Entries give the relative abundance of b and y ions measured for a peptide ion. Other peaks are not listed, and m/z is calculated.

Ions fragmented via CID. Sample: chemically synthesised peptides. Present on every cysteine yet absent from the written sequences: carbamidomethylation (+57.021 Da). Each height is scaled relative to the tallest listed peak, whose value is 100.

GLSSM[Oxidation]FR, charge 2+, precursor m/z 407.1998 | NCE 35
171.113 26 b2
175.119 3 y1
258.145 7 b3
322.187 36 y2
378.689 1 y6^2
469.223 4 y3
492.212 11 b5
556.255 15 y4
639.281 3 b6
643.287 100 y5

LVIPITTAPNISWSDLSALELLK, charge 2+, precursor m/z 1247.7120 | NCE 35
686.445 1 y6
738.476 2 b7
773.477 4 y7
809.513 9 b8
843.459 2 y15^2
886.561 2 y8
980.025 3 y18^2
1001.588 2 y9
1085.094 100 y20^2
1088.620 6 y10
1133.693 4 b11
1141.636 20 y21^2
1220.725 1 b12
1274.699 3 y11
1361.731 14 y12
1406.804 2 b13
1474.815 2 y13
1685.911 57 y15
1756.948 9 y16
1857.996 6 y17
1959.043 5 y18

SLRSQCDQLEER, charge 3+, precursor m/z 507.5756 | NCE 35
175.119 5 y1
201.123 7 b2
273.648 4 y4^2
286.661 6 b5^2
304.162 23 y2
337.677 5 y5^2
357.224 13 b3
366.677 14 b6^2
395.190 3 y6^2
424.190 36 b7^2
433.204 100 y3
444.257 3 b4
475.206 18 y7^2
488.219 48 b8^2
539.235 1 y8^2
544.761 53 b9^2
546.288 80 y4
572.315 19 b5
582.751 4 y9^2
609.283 14 b10^2
660.802 55 y10^2
674.347 31 y5
717.344 1 y11^2
732.346 9 b6
789.374 16 y6
847.373 7 b7
949.404 4 y7
975.431 6 b8

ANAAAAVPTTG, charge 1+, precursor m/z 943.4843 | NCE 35
375.187 5 y4
470.236 15 b6
474.256 7 y5
545.293 3 y6
569.304 100 b7
767.405 3 b9
868.452 37 b10
872.447 3 y10

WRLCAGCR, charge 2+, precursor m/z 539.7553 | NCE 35
175.119 14 y1
308.655 2 b4^2
312.123 2 y5^2
335.150 4 y2
343.188 26 b2
344.173 11 b5^2
368.665 2 y6^2
372.684 20 b6^2
392.171 12 y3
446.716 17 y7^2
452.699 4 b7^2
456.272 10 b3
463.208 24 y4
616.302 14 b4
623.239 30 y5
687.340 21 b5
736.323 100 y6
744.361 22 b6
904.392 27 b7

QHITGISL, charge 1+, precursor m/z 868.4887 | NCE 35
266.125 2 b2
379.209 12 b3
480.257 3 b4
490.287 12 y5
537.278 7 b5
603.371 13 y6
650.362 100 b6
737.394 29 b7
740.430 2 y7

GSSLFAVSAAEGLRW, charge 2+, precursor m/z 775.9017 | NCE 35
361.198 20 y2
474.282 5 y3
492.245 2 b5
531.304 16 y4
563.282 3 b6
660.346 19 y5
662.351 12 b7
673.857 100 b14^2
703.875 1 y13^2
731.383 18 y6
747.391 6 y14^2
749.383 6 b8
802.421 17 y7
820.420 5 b9
889.453 30 y8
891.457 8 b10
988.521 10 y9
1020.500 11 b11
1059.558 9 y10
1077.521 3 b12
1190.605 20 b13
1206.627 4 y11
1346.706 10 b14

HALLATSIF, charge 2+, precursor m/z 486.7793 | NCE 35
166.086 22 y1
279.170 5 y2
347.698 5 b7^2
366.202 3 y3
404.240 100 b8^2
467.250 5 y4
506.309 5 b5
607.356 6 b6
694.388 22 b7
807.472 52 b8

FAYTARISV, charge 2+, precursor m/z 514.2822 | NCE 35
205.118 10 y2
219.113 39 b2
237.655 2 y4^2
318.202 4 y3
355.685 2 b6^2
382.176 18 b3
405.229 42 y7^2
412.227 4 b7^2
455.743 56 b8^2
474.303 15 y4
483.224 15 b4
545.341 36 y5
554.261 5 b5
646.388 58 y6
710.362 11 b6
809.452 100 y7
823.446 22 b7
880.489 5 y8
910.478 10 b8

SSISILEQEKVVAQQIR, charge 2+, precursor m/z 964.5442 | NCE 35
288.203 1 y2
375.187 4 b4
416.262 6 y3
471.298 2 y8^2
488.271 2 b5
535.819 1 y9^2
544.320 28 y4
601.356 2 b6
615.357 80 y5
657.369 2 b12^2
664.370 3 y11^2
714.426 100 y6
720.912 14 y12^2
730.398 5 b7
756.917 1 b14^2
777.454 4 y13^2
813.494 85 y7
820.970 42 y14^2
858.457 4 b8
877.512 10 y15^2
941.589 51 y8
987.499 7 b9
1070.632 46 y9
1115.594 6 b10
1198.690 49 y10
1214.663 39 b11
1313.731 36 b12
1327.733 38 y11
1384.768 14 b13
1440.817 30 y12
1512.827 4 b14
1553.901 3 y13
1640.885 6 b15
1753.969 5 b16

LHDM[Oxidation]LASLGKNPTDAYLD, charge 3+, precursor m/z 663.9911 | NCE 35
247.129 4 y2
410.192 2 y3
449.229 2 b8^2
481.229 2 y4
541.787 3 b10^2
596.256 1 y5
598.808 3 b11^2
647.320 1 y12^2
697.304 3 y6
755.372 6 b14^2
790.891 32 b15^2
794.357 2 y7
872.422 100 b16^2
908.400 1 y8
928.964 8 b17^2
1093.516 1 y10

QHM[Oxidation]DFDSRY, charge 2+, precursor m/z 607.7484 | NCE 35
266.125 5 b2
338.182 3 y2
395.645 2 b6^2
413.160 2 b3
425.214 100 y3
517.211 14 b8^2
528.187 3 b4
540.241 10 y4
543.719 10 y8^2
675.255 1 b5
687.310 16 y5
790.282 16 b6
802.337 13 y6
949.372 23 y7

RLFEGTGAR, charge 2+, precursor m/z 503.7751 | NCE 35
175.119 29 y1
246.156 1 y2
270.192 5 b2
303.178 5 y3
404.225 4 y4
417.261 14 b3
425.725 2 y8^2
461.247 100 y5
546.303 71 b4
590.289 11 y6
603.325 9 b5
704.373 14 b6
737.358 41 y7
761.394 27 b7
832.431 56 b8
850.442 59 y8

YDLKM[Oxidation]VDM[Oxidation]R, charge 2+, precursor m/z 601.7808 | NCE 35
175.119 2 y1
279.098 4 b2
322.154 88 y2
392.182 4 b3
406.194 5 y6^2
437.181 6 y3
462.736 100 y7^2
520.277 10 b4
536.250 8 y4
667.312 4 b5
683.285 23 y5
766.380 4 b6
811.380 6 y6
881.407 90 b7
1028.443 2 b8